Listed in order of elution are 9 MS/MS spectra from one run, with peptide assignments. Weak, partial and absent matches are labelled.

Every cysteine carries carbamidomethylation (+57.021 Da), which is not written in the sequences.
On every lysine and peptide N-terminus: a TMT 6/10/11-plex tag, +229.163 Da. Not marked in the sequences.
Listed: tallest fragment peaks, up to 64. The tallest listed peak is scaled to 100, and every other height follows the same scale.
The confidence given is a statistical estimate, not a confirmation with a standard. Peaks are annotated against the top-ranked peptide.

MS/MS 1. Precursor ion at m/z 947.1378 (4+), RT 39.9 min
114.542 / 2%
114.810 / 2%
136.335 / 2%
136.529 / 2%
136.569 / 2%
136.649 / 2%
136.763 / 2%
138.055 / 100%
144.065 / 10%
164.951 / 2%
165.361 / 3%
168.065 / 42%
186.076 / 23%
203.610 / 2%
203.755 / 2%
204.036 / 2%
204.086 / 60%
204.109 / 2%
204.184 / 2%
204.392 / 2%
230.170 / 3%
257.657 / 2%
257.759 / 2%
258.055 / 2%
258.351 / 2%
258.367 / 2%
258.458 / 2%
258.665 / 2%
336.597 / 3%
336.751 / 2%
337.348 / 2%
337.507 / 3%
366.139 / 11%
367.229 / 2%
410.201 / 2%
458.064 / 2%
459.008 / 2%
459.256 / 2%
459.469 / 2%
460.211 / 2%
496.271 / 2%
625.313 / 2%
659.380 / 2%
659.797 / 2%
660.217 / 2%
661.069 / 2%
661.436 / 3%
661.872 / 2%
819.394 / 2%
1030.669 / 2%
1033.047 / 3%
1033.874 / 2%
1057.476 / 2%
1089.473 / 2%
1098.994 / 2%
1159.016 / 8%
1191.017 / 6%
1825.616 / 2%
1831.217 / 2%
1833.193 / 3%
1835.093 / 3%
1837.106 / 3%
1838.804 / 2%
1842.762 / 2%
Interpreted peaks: 367.229 [b1 +H]; 496.271 [b2 +E]; 625.313 [b3 +E]; 819.394 [b5 +GH]; 410.201 [b5^2]; 138.055 [ox HexNAc fragment]; 144.065 [ox HexNAc fragment]; 168.065 [ox HexNAc-2H2O]; 186.076 [ox HexNAc-H2O]; 204.086 [ox HexNAc]; 366.139 [ox HexHexNAc]; 1089.473 [Y0^2]; 1191.017 [Y1^2]; 230.170 [intact tag]
Candidate sequences:
  HEEGHM[Oxidation]LNCTCFGQGR, glycosylated (about 1607 Da of glycan, composition uncertain), taking the precursor as the M+1 isotope peak (high)

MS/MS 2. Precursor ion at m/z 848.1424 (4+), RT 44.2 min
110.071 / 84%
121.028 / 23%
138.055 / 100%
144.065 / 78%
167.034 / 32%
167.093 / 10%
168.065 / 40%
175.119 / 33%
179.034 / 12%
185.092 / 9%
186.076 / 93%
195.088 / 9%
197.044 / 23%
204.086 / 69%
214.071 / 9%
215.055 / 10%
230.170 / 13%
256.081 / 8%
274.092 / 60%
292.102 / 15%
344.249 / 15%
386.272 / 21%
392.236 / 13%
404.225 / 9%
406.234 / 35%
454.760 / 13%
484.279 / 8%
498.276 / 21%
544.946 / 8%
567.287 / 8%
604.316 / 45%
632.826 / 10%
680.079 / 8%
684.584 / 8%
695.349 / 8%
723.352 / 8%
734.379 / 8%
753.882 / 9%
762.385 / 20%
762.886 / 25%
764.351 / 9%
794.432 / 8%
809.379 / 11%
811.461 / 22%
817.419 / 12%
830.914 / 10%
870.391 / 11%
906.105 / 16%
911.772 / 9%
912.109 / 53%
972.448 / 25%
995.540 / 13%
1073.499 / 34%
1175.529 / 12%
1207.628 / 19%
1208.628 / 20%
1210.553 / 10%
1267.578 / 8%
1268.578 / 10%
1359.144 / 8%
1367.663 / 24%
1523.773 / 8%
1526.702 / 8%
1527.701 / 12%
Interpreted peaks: 175.119 [y1 +R]; 404.225 [y3 +TQ]; 567.287 [y4 +Y]; 695.349 [y5 +Q]; 972.448 [y7 +YN]; 1073.499 [y8 +T]; 1210.553 [y9 +H]; 1267.578 [y10 +G]; 1526.702 [y13 +GTT]; 386.272 [b1 +R]; 811.461 [b6]; 406.234 [b6^2]; 454.760 [b7^2 +P]; 995.540 [b8 +S]; 498.276 [b8^2]; 1207.628 [b10 +PD]; 604.316 [b10^2]; 632.826 [b11^2 +G]; 1523.773 [b14 +TTG]; 762.385 [b14^2]; 830.914 [b15^2 +H]; 794.432 [b6-NH3]; 138.055 [ox HexNAc fragment]; 144.065 [ox HexNAc fragment]; 168.065 [ox HexNAc-2H2O]; 186.076 [ox HexNAc-H2O]; 204.086 [ox HexNAc]; 274.092 [ox NeuAc-H2O]; 292.102 [ox NeuAc]; 911.772 [Y0^3]; 167.093 [GH-CO internal]; 185.092 [PS internal]; 195.088 [GH internal]; 110.071 [H immonium]; 230.170 [intact tag]; 762.886 [b14^2 iso1]; 1208.628 [b10 iso1]; 1268.578 [y10 iso1]; 1527.701 [y13 iso1]
Candidate sequences:
  RPGAAEPSPDGTTGHTYNQYTQR, carrying O-linked sugar of composition HexNAc1Hex1NeuAc1 (+656.228 Da) at an undetermined site (high)

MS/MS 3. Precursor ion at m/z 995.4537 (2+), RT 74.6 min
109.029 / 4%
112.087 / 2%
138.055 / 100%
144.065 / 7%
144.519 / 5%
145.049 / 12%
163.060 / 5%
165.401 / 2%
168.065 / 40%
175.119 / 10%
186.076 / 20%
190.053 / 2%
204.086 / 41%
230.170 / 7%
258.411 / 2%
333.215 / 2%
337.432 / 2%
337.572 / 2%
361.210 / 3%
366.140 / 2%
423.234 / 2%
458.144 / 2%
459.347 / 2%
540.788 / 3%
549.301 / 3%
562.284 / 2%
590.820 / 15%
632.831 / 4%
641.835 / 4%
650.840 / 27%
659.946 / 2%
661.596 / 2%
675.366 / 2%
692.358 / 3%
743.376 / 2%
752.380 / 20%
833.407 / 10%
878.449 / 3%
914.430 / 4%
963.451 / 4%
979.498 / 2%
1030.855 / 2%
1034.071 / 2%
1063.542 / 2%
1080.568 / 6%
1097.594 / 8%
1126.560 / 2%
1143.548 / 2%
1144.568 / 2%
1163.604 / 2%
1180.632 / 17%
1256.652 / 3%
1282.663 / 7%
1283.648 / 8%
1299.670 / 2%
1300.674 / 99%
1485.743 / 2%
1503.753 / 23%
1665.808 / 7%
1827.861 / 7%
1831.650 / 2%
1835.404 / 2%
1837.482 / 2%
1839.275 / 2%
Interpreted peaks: 175.119 [y1 +R]; 423.234 [y3 +TF]; 361.210 [b1 +M]; 562.284 [b3 +SN]; 675.366 [b4 +I]; 333.215 [a1]; 138.055 [ox HexNAc fragment]; 144.065 [ox HexNAc fragment]; 168.065 [ox HexNAc-2H2O]; 186.076 [ox HexNAc-H2O]; 204.086 [ox HexNAc]; 366.140 [ox HexHexNAc]; 549.301 [Y0^2]; 650.840 [Y1^2]; 752.380 [Y2^2]; 833.407 [Y3^2]; 914.430 [Y4^2]; 1097.594 [Y0]; 1300.674 [Y1]; 1503.753 [Y2]; 1665.808 [Y3]; 1827.861 [Y4]; 112.087 [R-NH3 immonium]; 230.170 [intact tag]
Candidate sequences:
  MSNITFR with an N-glycan of about 892 Da, composition not settled (high)

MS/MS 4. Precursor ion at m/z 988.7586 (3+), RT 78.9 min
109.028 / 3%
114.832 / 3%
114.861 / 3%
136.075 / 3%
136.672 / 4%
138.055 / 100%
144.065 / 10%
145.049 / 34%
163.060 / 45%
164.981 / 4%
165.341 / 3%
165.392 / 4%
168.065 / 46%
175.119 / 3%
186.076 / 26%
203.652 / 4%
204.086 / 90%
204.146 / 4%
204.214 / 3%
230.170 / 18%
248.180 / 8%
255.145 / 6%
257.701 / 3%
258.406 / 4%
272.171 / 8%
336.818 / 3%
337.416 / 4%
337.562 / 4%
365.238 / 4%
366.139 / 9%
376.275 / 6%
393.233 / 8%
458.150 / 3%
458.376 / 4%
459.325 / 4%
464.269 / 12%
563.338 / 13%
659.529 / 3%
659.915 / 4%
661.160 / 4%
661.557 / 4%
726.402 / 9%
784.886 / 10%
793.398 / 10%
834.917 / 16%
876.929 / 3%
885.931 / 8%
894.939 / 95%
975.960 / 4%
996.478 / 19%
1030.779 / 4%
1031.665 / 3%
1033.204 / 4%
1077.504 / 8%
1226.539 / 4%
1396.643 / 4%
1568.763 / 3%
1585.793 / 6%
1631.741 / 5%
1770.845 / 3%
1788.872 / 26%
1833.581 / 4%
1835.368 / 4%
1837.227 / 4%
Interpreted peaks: 175.119 [y1 +R]; 272.171 [y2 +P]; 393.233 [b1 +Y]; 464.269 [b2 +A]; 563.338 [b3 +V]; 726.402 [b4 +Y]; 255.145 [y2-NH3]; 365.238 [a1]; 138.055 [ox HexNAc fragment]; 144.065 [ox HexNAc fragment]; 168.065 [ox HexNAc-2H2O]; 186.076 [ox HexNAc-H2O]; 204.086 [ox HexNAc]; 366.139 [ox HexHexNAc]; 793.398 [Y0^2]; 894.939 [Y1^2]; 996.478 [Y2^2]; 1077.504 [Y3^2]; 1585.793 [Y0]; 1788.872 [Y1]; 136.075 [Y immonium]; 230.170 [intact tag]
Candidate sequences:
  YAVYWN[Glycan:HexNAc2Hex6]SSNPR (high)
Cleavages seen: 6 of 10
Species: Mus musculus

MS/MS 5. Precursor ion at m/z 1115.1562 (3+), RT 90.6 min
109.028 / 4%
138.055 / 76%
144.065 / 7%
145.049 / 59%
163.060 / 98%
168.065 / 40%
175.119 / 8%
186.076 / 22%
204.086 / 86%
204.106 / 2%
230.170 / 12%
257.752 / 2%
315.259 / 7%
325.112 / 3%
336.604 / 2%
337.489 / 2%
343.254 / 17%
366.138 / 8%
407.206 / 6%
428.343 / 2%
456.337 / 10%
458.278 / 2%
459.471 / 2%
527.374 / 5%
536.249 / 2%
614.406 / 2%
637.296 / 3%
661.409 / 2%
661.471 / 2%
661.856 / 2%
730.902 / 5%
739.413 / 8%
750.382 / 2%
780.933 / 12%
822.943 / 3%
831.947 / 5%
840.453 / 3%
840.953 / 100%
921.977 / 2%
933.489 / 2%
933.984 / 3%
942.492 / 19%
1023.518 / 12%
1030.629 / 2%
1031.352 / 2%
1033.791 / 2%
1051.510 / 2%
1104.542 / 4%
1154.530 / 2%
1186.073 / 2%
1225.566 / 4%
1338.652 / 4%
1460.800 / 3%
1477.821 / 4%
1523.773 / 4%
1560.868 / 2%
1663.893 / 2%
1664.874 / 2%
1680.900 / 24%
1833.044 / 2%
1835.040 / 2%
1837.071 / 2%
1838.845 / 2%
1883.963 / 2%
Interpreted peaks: 175.119 [y1 +R]; 407.206 [y3 +TM]; 204.106 [y3^2]; 536.249 [y4 +E]; 637.296 [y5 +T]; 750.382 [y6 +I]; 343.254 [b1 +L]; 456.337 [b2 +I]; 527.374 [b3 +A]; 614.406 [b4 +S]; 315.259 [a1]; 428.343 [a2]; 138.055 [ox HexNAc fragment]; 144.065 [ox HexNAc fragment]; 168.065 [ox HexNAc-2H2O]; 186.076 [ox HexNAc-H2O]; 204.086 [ox HexNAc]; 366.138 [ox HexHexNAc]; 739.413 [Y0^2]; 840.953 [Y1^2]; 942.492 [Y2^2]; 1023.518 [Y3^2]; 1104.542 [Y4^2]; 1477.821 [Y0]; 1680.900 [Y1]; 1883.963 [Y2]; 230.170 [intact tag]
Candidate sequences:
  LIASN[Glycan:HexNAc2Hex9]ITETMR as its M+1 isotope (high)
Cleavages seen: 9 of 10
Species: Mus musculus

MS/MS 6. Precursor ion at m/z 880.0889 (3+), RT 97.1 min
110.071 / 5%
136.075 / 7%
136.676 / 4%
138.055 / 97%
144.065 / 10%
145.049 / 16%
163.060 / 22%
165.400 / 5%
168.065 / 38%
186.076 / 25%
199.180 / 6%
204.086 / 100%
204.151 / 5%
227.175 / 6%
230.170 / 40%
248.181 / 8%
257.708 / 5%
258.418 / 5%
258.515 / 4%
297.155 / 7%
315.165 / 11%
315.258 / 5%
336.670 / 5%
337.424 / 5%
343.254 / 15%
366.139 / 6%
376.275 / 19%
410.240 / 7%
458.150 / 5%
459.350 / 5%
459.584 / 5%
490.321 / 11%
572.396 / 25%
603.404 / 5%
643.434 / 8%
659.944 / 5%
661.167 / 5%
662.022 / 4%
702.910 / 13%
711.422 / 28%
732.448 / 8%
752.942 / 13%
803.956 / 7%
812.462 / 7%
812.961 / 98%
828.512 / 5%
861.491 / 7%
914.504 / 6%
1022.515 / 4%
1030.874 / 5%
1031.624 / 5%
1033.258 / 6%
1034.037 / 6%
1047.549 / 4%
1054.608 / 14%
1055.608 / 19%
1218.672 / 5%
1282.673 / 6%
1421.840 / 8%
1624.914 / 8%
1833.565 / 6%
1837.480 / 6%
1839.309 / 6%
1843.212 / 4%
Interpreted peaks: 376.275 [y1 +K]; 343.254 [b1 +L]; 490.321 [b2 +F]; 603.404 [b3 +I]; 732.448 [b4 +E]; 861.491 [b5 +E]; 315.258 [a1]; 138.055 [ox HexNAc fragment]; 144.065 [ox HexNAc fragment]; 168.065 [ox HexNAc-2H2O]; 186.076 [ox HexNAc-H2O]; 204.086 [ox HexNAc]; 366.139 [ox HexHexNAc]; 711.422 [Y0^2]; 812.961 [Y1^2]; 1421.840 [Y0]; 1624.914 [Y1]; 230.170 [intact tag]
Candidate sequences:
  LFIEEAN[Glycan:HexNAc2Hex5]K (high)
Cleavages seen: 6 of 7
Species: Mus musculus

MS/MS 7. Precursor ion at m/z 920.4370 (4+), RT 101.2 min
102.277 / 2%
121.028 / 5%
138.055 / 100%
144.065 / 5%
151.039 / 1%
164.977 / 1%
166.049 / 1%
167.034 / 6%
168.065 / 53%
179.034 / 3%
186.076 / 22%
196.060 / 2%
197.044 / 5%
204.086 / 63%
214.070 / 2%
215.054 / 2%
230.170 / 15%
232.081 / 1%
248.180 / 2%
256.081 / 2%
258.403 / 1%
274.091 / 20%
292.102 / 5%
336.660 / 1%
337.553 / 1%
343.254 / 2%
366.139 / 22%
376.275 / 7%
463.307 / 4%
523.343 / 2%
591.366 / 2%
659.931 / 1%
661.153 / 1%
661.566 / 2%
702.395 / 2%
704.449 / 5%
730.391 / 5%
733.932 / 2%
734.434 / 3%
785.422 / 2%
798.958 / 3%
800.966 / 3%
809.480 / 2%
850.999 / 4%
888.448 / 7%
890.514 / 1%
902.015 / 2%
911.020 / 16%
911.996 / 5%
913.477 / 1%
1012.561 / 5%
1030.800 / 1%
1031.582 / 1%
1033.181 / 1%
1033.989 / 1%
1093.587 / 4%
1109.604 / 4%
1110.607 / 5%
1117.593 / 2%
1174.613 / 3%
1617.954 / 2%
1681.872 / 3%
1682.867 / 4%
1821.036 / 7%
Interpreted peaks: 376.275 [y1 +K]; 463.307 [y2 +S]; 591.366 [y3 +Q]; 704.449 [y4 +L]; 890.514 [y6 +AD]; 343.254 [b1 +L]; 138.055 [ox HexNAc fragment]; 144.065 [ox HexNAc fragment]; 168.065 [ox HexNAc-2H2O]; 186.076 [ox HexNAc-H2O]; 204.086 [ox HexNAc]; 366.139 [ox HexHexNAc]; 809.480 [Y0^2]; 911.020 [Y1^2]; 1012.561 [Y2^2]; 1093.587 [Y3^2]; 1174.613 [Y4^2]; 1617.954 [Y0]; 1821.036 [Y1]; 230.170 [intact tag]
Candidate sequences:
  LNASIADLQSK carrying about 2061 Da of N-glycan of unsettled composition (high)

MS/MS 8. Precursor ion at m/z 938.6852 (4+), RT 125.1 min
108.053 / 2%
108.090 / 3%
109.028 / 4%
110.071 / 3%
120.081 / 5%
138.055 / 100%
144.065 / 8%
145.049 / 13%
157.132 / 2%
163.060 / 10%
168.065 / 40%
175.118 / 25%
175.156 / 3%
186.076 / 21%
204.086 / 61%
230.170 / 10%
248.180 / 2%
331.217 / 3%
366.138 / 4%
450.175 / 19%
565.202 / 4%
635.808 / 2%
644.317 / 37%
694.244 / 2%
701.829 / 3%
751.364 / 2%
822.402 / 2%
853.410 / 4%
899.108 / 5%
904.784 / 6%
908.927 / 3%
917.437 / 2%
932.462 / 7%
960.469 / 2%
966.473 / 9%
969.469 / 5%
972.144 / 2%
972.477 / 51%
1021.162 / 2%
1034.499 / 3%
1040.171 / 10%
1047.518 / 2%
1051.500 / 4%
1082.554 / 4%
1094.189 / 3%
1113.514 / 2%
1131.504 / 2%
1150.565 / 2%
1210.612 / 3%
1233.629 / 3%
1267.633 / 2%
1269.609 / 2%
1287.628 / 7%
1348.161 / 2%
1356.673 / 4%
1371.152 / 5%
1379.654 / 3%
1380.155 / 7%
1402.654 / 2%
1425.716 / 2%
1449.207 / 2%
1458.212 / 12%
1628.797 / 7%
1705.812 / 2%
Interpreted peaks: 175.118 [y1 +R]; 450.175 [y3 +CD]; 565.202 [y4 +D]; 694.244 [y5 +E]; 1051.500 [y6 +K]; 1150.565 [y7 +V]; 1287.628 [y8 +H]; 644.317 [y8^2]; 1402.654 [y9 +D]; 701.829 [y9^2]; 751.364 [y10^2 +V]; 1705.812 [y12 +GF]; 853.410 [y12^2]; 917.437 [y13^2 +Q]; 1047.518 [y15^2 +FI]; 331.217 [b1 +T]; 1425.716 [b11]; 1269.609 [b18^2]; 635.808 [y8-NH3^2]; 908.927 [y13-NH3^2]; 138.055 [ox HexNAc fragment]; 144.065 [ox HexNAc fragment]; 168.065 [ox HexNAc-2H2O]; 186.076 [ox HexNAc-H2O]; 204.086 [ox HexNAc]; 366.138 [ox HexHexNAc]; 904.784 [Y0^3]; 972.477 [Y1^3]; 1021.162 [Y1+Fuc^3]; 1040.171 [Y2^3]; 1094.189 [Y3^3]; 1356.673 [Y0^2]; 1458.212 [Y1^2]; 110.071 [H immonium]; 120.081 [F immonium]; 230.170 [intact tag]
Candidate sequences:
  TN[Glycan:HexNAc2Hex3Fuc1]SSFIQGFVDHVKEDCDR as its M+1 isotope (high)
Cleavages seen: 13 of 18
Species: Mus musculus

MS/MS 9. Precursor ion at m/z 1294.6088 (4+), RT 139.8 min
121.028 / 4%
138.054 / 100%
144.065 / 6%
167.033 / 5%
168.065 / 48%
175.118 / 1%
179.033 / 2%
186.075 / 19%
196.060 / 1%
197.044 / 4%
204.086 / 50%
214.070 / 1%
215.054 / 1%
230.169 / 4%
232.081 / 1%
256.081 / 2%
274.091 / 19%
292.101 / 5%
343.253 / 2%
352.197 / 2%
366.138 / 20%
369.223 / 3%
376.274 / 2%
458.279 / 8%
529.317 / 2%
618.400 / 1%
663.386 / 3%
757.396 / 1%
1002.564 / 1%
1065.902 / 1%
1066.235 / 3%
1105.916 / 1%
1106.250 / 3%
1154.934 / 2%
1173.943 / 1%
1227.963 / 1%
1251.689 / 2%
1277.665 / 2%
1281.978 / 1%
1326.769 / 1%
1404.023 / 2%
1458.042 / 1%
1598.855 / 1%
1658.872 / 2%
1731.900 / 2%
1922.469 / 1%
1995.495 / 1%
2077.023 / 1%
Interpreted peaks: no assignments
Candidate sequences: none found

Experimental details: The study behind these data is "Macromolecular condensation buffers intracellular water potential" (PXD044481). Species of origin: Mus musculus. Recorded for this sample: material: primary lung fibroblasts; tmt channels: control, hypoosmotic, hyperosmotic, low temperature, high temperature (duplicates) mixed in one run. Protein digestion was performed with trypsin. The measurements used Q Exactive as the mass spectrometer and HCD for fragmentation.